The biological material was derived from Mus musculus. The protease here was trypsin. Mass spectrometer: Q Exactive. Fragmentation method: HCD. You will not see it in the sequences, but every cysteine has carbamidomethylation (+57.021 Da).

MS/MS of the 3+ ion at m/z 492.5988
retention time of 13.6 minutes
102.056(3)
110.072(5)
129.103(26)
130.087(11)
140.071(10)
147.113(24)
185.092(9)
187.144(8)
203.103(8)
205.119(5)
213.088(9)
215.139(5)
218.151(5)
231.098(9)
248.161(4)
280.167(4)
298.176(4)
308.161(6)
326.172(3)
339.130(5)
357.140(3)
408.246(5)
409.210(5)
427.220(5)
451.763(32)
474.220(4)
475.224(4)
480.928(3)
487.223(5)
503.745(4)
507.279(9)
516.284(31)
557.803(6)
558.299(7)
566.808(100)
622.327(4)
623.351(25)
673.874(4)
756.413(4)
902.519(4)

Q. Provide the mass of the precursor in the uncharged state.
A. By the relation M = (m/z − 1.00728) × 3, M is 1474.775 Da.

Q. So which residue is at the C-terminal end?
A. Lysine, written K.

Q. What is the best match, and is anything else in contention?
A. ETITESAGRQQKK, 99%

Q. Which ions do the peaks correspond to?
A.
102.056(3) a1
110.072(5) ?
129.103(26) y1-H2O
130.087(11) y1-NH3
140.071(10) ?
147.113(24) y1
185.092(9) ?
187.144(8) internal TI-CO
203.103(8) a2
205.119(5) ?
213.088(9) b2-H2O
215.139(5) internal TI
218.151(5) ?
231.098(9) b2
248.161(4) ?
280.167(4) ?
298.176(4) ?
308.161(6) ?
326.172(3) b3-H2O
339.130(5) ?
357.140(3) ?
408.246(5) y7²⁺
409.210(5) ?
427.220(5) b4-H2O
451.763(32) y8²⁺
474.220(4) ?
475.224(4) ?
480.928(3) ?
487.223(5) ?
503.745(4) ?
507.279(9) y9-H2O²⁺
516.284(31) y9²⁺
557.803(6) y10-H2O²⁺
558.299(7) y10-NH3²⁺
566.808(100) y10²⁺
622.327(4) ?
623.351(25) y11²⁺
673.874(4) y12²⁺
756.413(4) ?
902.519(4) y8

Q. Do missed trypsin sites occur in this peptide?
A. 2 altogether: after R9 and K12.